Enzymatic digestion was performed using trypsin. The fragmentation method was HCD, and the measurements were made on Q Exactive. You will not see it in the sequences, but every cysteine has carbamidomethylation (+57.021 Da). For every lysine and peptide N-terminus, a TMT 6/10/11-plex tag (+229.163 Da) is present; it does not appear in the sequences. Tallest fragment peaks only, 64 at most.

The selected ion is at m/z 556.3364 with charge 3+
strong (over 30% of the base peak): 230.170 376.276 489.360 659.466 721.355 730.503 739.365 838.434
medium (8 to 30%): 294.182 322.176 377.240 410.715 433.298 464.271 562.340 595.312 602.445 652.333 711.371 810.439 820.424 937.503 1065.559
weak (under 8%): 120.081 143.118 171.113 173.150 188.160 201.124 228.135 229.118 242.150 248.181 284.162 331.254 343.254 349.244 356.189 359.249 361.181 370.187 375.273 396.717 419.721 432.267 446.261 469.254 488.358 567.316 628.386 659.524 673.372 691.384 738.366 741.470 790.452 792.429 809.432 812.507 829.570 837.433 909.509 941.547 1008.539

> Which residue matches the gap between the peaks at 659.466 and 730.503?
Measured gap 71.037 versus residue mass 71.037: a match to alanine (A).

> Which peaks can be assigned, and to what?
y1 +K	376.276
y2 +L	489.360
y3 +L	602.445
y4 +G	659.466
y5 +A	730.503
y6 +V	829.570
b1 +F	377.240
b2 +S	464.271
b3 +M	595.312
b4 +G	652.333
b5 +S	739.365
b6 +V	838.434
b7 +V	937.503
b8 +A	1008.539
b9 +G	1065.559
y1-NH3	359.249
b2-H2O	446.261
b5-H2O	721.355
b6-H2O	820.424
a1	349.244
a3	567.316
a5	711.371
a6	810.439
a7	909.509
internal-VA-CO	143.118
internal-VA	171.113
internal-VAG	228.135
internal-AGL	242.150
F immonium	120.081
tag ion	230.170

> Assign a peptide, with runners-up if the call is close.
FSMGSVVAGLLK (almost certain, 99%)